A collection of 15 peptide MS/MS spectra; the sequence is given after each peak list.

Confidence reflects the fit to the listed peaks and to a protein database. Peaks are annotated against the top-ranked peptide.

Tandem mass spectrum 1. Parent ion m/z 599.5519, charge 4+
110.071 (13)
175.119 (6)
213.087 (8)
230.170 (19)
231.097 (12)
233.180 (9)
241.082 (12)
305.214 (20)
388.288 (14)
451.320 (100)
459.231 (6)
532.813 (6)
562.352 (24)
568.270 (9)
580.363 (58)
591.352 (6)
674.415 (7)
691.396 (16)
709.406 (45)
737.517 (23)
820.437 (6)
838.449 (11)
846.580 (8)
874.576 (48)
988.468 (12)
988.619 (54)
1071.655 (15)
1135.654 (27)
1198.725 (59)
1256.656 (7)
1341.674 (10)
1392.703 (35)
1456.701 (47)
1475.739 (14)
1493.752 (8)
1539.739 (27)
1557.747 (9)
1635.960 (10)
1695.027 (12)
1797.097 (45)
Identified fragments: 451.320: y1 +K[+304.2071]; 580.363: y2 +E; 709.406: y3 +E; 838.449: y4 +E; 737.517: b1 +[+304.2071]-K[+304.2071]; 874.576: b2 +H; 988.619: b3 +N; 1135.654: b4 +M[+15.9949]; 1341.674: b6 +C[+45.9877]G; 1456.701: b7 +D; 1557.747: b8 +T; 562.352: y2-H2O; 691.396: y3-H2O; 820.437: y4-H2O; 1071.655: b4-CH4SO; 1392.703: b7-CH4SO; 1493.752: b8-CH4SO; 1539.739: b8-H2O; 846.580: a2; 213.087: int. TE-H2O; 231.097: int. TE; 110.071: immonium H; 305.214: intact tag
Proposed sequence: [+304.2071]-K[+304.2071]HNM[+15.9949]C[+45.9877]GDTEEEK[+304.2071]
Confidence: 0.90
Neutral mass: 2394.178 Da

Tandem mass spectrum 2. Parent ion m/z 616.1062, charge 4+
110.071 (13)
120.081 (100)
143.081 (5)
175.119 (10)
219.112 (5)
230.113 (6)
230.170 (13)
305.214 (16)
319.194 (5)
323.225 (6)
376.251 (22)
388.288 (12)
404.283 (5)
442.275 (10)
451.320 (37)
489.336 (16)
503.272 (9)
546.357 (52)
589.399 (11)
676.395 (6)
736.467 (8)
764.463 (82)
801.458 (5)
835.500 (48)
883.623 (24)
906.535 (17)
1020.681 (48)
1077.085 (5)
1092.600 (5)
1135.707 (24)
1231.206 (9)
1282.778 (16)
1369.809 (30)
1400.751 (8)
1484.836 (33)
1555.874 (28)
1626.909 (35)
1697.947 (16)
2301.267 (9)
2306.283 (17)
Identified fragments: 451.320: y1 +K(tmtpro); 883.623: y2 +K(tmtpro); 1020.681: y3 +H; 1135.707: y4 +D; 1282.778: y5 +F; 1369.809: y6 +S; 1484.836: y7 +D; 1555.874: y8 +A; 1626.909: y9 +A; 1697.947: y10 +A; 376.251: b1 +(tmtpro)-A; 489.336: b2 +I; 546.357: b3 +G; 764.463: b5 +AF; 835.500: b6 +A; 906.535: b7 +A; 1092.600: b9 +AD; 736.467: a5; 1231.206: p++; 143.081: int. AA; 219.112: int. AF; 110.071: immonium H; 120.081: immonium F; 305.214: intact tag
Proposed sequence: (tmtpro)-AIGAFAAADSFDHK(tmtpro)K(tmtpro)
Confidence: 0.99
Calculated monoisotopic mass: 2460.3947 Da
Share of listed intensity explained: 84%
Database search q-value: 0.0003
Neutral mass: 2460.396 Da

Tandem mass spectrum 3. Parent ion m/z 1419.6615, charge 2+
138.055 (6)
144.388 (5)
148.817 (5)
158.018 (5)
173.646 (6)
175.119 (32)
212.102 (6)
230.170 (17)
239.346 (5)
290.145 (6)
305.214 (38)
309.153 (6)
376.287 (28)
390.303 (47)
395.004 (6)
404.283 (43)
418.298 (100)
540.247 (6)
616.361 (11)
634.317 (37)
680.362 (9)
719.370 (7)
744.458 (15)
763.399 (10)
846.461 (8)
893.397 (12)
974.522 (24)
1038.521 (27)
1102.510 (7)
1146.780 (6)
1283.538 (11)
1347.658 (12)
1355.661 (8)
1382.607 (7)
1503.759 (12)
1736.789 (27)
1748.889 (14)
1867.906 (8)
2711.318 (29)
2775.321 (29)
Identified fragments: 175.119: y1 +R; 290.145: y2 +D; 634.317: y6; 893.397: y9 +GSD; 1283.538: y12 +LQC[+45.9877]; 1382.607: y13 +V; 1736.789: y17; 404.283: b1 +[+304.2071]-V; 680.362: b3 +M[+15.9949]E; 1102.510: b6 +M[+15.9949]FQ; 616.361: b3-CH4SO; 763.399: b4-CH4SO; 1038.521: b6-CH4SO; 376.287: a1; 305.214: intact tag
Proposed sequence: [+304.2071]-VM[+15.9949]EM[+15.9949]FQPSAVVLQC[+45.9877]GSDSLSGDR
Confidence: 0.90
Neutral mass: 2837.308 Da

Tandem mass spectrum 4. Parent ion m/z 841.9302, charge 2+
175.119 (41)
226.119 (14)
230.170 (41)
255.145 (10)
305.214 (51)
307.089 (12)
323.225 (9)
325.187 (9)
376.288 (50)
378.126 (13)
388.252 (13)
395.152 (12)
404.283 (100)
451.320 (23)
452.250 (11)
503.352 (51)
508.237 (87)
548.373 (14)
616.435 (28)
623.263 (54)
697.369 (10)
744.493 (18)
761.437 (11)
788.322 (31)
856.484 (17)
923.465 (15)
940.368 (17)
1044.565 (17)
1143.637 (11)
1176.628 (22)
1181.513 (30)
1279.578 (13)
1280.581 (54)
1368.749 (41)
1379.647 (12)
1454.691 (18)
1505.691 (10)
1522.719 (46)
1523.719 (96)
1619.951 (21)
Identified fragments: 175.119: y1 +R; 395.152: y3 +AC[+45.9877]; 508.237: y4 +I; 623.263: y5 +D; 1279.578: y11; 404.283: b1 +[+304.2071]-V; 503.352: b2 +V; 616.435: b3 +I; 744.493: b4 +Q; 307.089: y2-NH3; 378.126: y3-NH3; 376.288: a1; 305.214: intact tag
Proposed sequence: [+304.2071]-VVIQSNDDIAC[+45.9877]R
Confidence: 0.90
Neutral mass: 1681.846 Da

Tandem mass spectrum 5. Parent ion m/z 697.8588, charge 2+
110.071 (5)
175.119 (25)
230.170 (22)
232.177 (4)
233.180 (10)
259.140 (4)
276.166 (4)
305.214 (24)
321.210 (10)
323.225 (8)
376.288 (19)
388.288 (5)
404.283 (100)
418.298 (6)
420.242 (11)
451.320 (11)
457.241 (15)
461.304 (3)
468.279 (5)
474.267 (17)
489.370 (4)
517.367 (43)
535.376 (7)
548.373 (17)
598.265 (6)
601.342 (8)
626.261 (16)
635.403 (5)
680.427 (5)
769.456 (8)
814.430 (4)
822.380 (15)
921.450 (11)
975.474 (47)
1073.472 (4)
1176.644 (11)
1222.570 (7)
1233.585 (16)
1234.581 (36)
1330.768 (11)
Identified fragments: 175.119: y1 +R; 276.166: y2 +T; 474.267: y4 +PT; 769.456: y7 +PVV; 975.474: y9 +GC[+45.9877]; 420.242: b1 +[+304.2071]-D; 626.261: b3 +GC[+45.9877]; 822.380: b5 +PV; 921.450: b6 +V; 259.140: y2-NH3; 457.241: y4-NH3; 598.265: a3; 305.214: intact tag
Proposed sequence: [+304.2071]-DGC[+45.9877]PVVPTTR
Confidence: 0.90
Neutral mass: 1393.703 Da

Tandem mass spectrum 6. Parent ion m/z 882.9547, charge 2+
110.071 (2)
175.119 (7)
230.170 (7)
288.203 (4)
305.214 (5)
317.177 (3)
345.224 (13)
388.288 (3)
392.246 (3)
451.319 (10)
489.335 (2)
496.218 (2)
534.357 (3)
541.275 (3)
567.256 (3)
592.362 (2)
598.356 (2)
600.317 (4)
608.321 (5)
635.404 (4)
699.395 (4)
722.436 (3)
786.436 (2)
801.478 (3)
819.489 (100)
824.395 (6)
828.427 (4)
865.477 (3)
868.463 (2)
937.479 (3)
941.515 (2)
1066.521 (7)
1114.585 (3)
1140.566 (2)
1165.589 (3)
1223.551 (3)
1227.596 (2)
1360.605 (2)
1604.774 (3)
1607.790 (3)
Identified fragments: 451.319: y1 +K[+304.2071]; 600.317: y2 +C[+45.9877]; 828.427: y4 +EV; 941.515: y5 +I; 392.246: b1 +[+304.2071]-S; 608.321: b3 +TD; 824.395: b5 +SE; 937.479: b6 +I; 1066.521: b7 +E; 1165.589: b8 +V; 1140.566: y7-NH3; 305.214: intact tag
Proposed sequence: [+304.2071]-STDSEIEVC[+45.9877]K[+304.2071]
Confidence: 0.90
Neutral mass: 1763.895 Da

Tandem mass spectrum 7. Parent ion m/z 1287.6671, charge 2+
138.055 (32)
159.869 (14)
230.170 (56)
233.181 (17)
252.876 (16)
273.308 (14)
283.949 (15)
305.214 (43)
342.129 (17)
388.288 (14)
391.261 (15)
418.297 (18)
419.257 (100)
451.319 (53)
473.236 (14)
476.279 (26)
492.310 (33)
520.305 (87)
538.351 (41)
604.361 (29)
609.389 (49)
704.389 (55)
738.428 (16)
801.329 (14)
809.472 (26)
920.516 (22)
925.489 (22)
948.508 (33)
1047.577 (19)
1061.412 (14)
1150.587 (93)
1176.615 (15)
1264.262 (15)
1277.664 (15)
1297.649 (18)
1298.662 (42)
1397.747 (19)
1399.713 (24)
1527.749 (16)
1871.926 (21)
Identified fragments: 451.319: y1 +K(tmtpro); 538.351: y2 +S; 609.389: y3 +A; 738.428: y4 +E; 809.472: y5 +A; 1150.587: y8 +PED; 1297.649: y9 +F; 1527.749: y11 +ET; 419.257: b1 +(tmtpro)-N; 520.305: b2 +T; 704.389: b4 +PS; 948.508: b6 +PF; 1047.577: b7 +V; 1176.615: b8 +E; 1277.664: b9 +T; 391.261: a1; 492.310: a2; 920.516: a6; 342.129: int. PED; 473.236: int. PFVE; 305.214: intact tag
Proposed sequence: (tmtpro)-NTPSPFVETFPEDAEASK(tmtpro)
Confidence: 0.99
Calculated monoisotopic mass: 2573.3146 Da
Share of listed intensity explained: 65%
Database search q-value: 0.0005
Neutral mass: 2573.320 Da

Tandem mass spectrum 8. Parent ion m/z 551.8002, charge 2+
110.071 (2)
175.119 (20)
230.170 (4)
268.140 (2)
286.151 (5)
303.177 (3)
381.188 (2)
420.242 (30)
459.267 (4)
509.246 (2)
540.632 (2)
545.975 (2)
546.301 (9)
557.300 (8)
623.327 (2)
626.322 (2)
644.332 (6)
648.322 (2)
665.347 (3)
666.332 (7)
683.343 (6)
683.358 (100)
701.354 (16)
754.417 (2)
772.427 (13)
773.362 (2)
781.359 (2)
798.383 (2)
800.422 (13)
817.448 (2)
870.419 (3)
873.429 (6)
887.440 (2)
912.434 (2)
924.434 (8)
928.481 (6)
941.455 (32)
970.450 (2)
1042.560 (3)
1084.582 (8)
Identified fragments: 175.119: y1 +R; 303.177: y2 +Q; 459.267: y4 +GV; 546.301: y5 +S; 683.358: y6 +H; 420.242: b1 +(tmtpro)-D; 557.300: b2 +H; 644.332: b3 +S; 701.354: b4 +G; 800.422: b5 +V; 928.481: b6 +Q; 286.151: y2-NH3; 665.347: y6-H2O; 666.332: y6-NH3; 626.322: b3-H2O; 683.343: b4-H2O; 772.427: a5; 381.188: int. HSGV; 110.071: immonium H
Proposed sequence: (tmtpro)-DHSGVQR
Confidence: 0.99
Calculated monoisotopic mass: 1101.5852 Da
Share of listed intensity explained: 73%
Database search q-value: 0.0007
Neutral mass: 1101.586 Da

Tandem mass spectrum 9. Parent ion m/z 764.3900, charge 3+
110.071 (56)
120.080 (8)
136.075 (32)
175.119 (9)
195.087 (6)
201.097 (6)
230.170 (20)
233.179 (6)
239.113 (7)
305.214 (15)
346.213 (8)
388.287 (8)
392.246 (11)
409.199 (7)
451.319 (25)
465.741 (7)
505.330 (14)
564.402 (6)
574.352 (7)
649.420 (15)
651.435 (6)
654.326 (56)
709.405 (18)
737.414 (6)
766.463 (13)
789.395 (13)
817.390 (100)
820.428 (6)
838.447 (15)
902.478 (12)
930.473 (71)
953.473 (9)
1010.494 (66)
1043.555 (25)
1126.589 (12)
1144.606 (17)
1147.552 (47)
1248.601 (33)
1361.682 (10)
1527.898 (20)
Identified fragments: 709.405: y3 +K[+304.2071]EE; 838.447: y4 +E; 953.473: y5 +D; 1010.494: y6 +G; 1147.552: y7 +H; 1248.601: y8 +T; 1361.682: y9 +I; 392.246: b1 +[+304.2071]-S; 505.330: b2 +L; 654.326: b3 +C[+45.9877]; 817.390: b4 +Y; 930.473: b5 +I; 1043.555: b6 +I; 1144.606: b7 +T; 1126.589: b7-H2O; 789.395: a4; 902.478: a5; 195.087: int. HG; 239.113: int. TH; 110.071: immonium H; 136.075: immonium Y; 305.214: intact tag
Proposed sequence: [+304.2071]-SLC[+45.9877]YIITHGDEK[+304.2071]EE
Confidence: 0.90
Neutral mass: 2290.148 Da

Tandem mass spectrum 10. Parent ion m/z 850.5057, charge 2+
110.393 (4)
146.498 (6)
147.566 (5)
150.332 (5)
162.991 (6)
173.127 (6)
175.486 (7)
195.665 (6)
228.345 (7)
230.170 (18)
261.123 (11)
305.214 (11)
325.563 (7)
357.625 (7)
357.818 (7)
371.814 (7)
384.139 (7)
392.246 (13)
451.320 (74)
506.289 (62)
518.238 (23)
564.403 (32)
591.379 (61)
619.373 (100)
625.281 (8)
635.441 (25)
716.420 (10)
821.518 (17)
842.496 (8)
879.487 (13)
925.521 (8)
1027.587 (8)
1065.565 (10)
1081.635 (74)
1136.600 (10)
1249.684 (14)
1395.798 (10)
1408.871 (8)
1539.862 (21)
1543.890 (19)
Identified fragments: 451.320: y1 +K(tmtpro); 564.403: y2 +I; 635.441: y3 +A; 821.518: y4 +W; 1081.635: y6 +PY; 392.246: b1 +(tmtpro)-S; 506.289: b2 +N; 619.373: b3 +I; 716.420: b4 +P; 879.487: b5 +Y; 1065.565: b6 +W; 1136.600: b7 +A; 1249.684: b8 +I; 591.379: a3; 261.123: int. PY; 518.238: int. PYWA; 305.214: intact tag
Proposed sequence: (tmtpro)-SNIPYWAIK(tmtpro)
Confidence: 0.99
Calculated monoisotopic mass: 1698.9954 Da
Share of listed intensity explained: 74%
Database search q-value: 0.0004
Neutral mass: 1698.997 Da

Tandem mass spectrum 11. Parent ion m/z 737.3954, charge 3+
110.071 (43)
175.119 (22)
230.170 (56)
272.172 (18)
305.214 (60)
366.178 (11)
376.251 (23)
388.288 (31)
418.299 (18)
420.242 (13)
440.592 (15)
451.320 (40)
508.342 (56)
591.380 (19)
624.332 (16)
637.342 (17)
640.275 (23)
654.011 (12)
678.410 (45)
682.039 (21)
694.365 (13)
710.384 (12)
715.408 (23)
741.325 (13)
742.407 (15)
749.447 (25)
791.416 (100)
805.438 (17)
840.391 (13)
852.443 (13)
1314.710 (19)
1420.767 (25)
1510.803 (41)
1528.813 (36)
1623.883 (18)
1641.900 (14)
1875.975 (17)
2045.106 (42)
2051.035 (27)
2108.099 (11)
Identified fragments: 175.119: y1 +R; 272.172: y2 +P; 637.342: y6; 694.365: y7 +G; 791.416: y8 +P; 376.251: b1 +[+304.2071]-A; 640.275: b3 +C[+45.9877]D; 741.325: b4 +T; 840.391: b5 +V; 710.384: b7++ +FK[+304.2071]; 366.178: int. PPGN; 305.214: intact tag
Proposed sequence: [+304.2071]-AC[+45.9877]DTVFK[+304.2071]PGPPGNPR
Confidence: 0.90
Neutral mass: 2209.164 Da

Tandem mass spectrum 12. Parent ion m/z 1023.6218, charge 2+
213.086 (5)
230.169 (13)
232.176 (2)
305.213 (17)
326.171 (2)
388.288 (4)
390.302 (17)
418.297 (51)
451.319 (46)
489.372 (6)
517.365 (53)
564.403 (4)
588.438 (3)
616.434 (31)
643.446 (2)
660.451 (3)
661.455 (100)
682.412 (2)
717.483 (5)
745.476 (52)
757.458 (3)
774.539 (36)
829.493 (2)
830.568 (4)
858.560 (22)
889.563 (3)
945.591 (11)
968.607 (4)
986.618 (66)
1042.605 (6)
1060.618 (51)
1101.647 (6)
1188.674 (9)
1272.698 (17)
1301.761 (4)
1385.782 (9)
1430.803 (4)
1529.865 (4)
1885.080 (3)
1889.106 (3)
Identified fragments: 451.319: y1 +K(tmtpro); 564.403: y2 +L; 661.455: y3 +P; 774.539: y4 +L; 889.563: y5 +D; 986.618: y6 +P; 1101.647: y7 +D; 1188.674: y8 +S; 1301.761: y9 +I; 1430.803: y10 +E; 1529.865: y11 +V; 418.297: b1 +(tmtpro)-L; 517.365: b2 +V; 616.434: b3 +V; 745.476: b4 +E; 858.560: b5 +I; 945.591: b6 +S; 1060.618: b7 +D; 1272.698: b9 +PD; 1385.782: b10 +L; 643.446: y3-H2O; 968.607: y6-H2O; 1042.605: b7-H2O; 390.302: a1; 489.372: a2; 588.438: a3; 717.483: a4; 830.568: a5; 213.086: int. DP; 326.171: int. PDL; 305.213: intact tag
Proposed sequence: (tmtpro)-LVVEISDPDLPLK(tmtpro)
Confidence: 0.99
Calculated monoisotopic mass: 2045.2269 Da
Share of listed intensity explained: 95%
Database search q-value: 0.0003
Neutral mass: 2045.229 Da

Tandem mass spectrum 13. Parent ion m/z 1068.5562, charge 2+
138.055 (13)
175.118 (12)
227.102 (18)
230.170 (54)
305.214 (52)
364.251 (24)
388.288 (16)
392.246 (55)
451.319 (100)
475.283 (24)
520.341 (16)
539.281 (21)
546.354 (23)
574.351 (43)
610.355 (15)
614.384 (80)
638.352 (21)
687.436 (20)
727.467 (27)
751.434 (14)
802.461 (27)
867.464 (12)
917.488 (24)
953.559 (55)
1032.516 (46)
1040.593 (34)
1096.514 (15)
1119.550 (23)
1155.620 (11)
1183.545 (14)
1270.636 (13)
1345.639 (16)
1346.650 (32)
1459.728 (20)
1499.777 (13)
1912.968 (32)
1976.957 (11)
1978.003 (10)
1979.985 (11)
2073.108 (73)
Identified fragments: 451.319: y1 +K(tmtpro); 614.384: y2 +Y; 727.467: y3 +I; 953.559: y5 +PE; 1040.593: y6 +S; 1155.620: y7 +D; 1270.636: y8 +D; 392.246: b1 +(tmtpro)-S; 539.281: b2 +M(ox); 638.352: b3 +V; 751.434: b4 +L; 1096.514: b7 +DDD; 1183.545: b8 +S; 475.283: b2-CH4SO; 574.351: b3-CH4SO; 687.436: b4-CH4SO; 802.461: b5-CH4SO; 917.488: b6-CH4SO; 1032.516: b7-CH4SO; 1119.550: b8-CH4SO; 1345.639: b10-CH4SO; 364.251: a1; 610.355: a3; 227.102: int. PE; 305.214: intact tag
Proposed sequence: (tmtpro)-SM(ox)VLDDDSPEIYK(tmtpro)
Confidence: 0.99
Calculated monoisotopic mass: 2135.0953 Da
Share of listed intensity explained: 69%
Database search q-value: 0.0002
Neutral mass: 2135.098 Da

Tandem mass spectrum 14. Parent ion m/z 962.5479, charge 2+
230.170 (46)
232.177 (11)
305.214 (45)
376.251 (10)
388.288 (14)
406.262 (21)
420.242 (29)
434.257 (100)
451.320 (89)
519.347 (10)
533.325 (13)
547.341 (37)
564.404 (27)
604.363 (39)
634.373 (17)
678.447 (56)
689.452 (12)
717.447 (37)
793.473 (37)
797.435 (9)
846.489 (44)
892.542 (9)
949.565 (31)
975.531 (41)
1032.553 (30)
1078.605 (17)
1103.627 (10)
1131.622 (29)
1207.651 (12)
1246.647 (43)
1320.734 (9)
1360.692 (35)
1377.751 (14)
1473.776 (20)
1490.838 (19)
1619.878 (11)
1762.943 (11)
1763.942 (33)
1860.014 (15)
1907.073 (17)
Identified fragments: 451.320: y1 +K(tmtpro); 564.404: y2 +L; 678.447: y3 +N; 793.473: y4 +D; 892.542: y5 +V; 949.565: y6 +G; 1078.605: y7 +E; 1207.651: y8 +E; 1320.734: y9 +L; 1377.751: y10 +G; 1490.838: y11 +L; 434.257: b1 +(tmtpro)-E; 547.341: b2 +L; 604.363: b3 +G; 717.447: b4 +L; 846.489: b5 +E; 975.531: b6 +E; 1032.553: b7 +G; 1131.622: b8 +V; 1246.647: b9 +D; 1360.692: b10 +N; 1473.776: b11 +L; 406.262: a1; 519.347: a2; 689.452: a4; 1103.627: a8; 305.214: intact tag
Proposed sequence: (tmtpro)-ELGLEEGVDNLK(tmtpro)
Confidence: 0.99
Calculated monoisotopic mass: 1923.0810 Da
Share of listed intensity explained: 79%
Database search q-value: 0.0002
Neutral mass: 1923.081 Da

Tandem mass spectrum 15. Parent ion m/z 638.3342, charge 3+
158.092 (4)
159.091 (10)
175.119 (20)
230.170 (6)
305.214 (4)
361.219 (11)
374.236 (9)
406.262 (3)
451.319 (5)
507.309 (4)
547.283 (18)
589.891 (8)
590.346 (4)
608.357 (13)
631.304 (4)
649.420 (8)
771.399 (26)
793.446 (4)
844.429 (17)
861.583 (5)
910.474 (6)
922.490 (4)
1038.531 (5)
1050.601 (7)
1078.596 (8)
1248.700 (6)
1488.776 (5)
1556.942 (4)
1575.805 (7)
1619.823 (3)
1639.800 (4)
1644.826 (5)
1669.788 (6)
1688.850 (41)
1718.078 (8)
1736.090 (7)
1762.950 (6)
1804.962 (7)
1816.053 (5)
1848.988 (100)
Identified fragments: 175.119: y1 +R; 361.219: y3 +SV; 406.262: b1 +(tmtpro)-T; 507.309: b2 +T; 608.357: b3 +T; 922.490: b5 +WQ; 1078.596: b6 +R; 1639.800: b11; 158.092: y1-NH3; 771.399: y7-CH4SO; 590.346: b3-H2O; 1488.776: b10-CH4SO; 1575.805: b11-CH4SO; 1050.601: a6; 159.091: immonium W; 305.214: intact tag
Proposed sequence: (tmtpro)-TTTWQRPTM(ox)ESVR
Confidence: 0.99
Calculated monoisotopic mass: 1911.9797 Da
Share of listed intensity explained: 31%
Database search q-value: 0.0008
Neutral mass: 1911.981 Da

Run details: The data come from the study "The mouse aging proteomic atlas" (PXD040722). The sample was prepared from Mus musculus. The proteins underwent trypsin digestion. Tandem mass spectra were obtained on Orbitrap Fusion Lumos.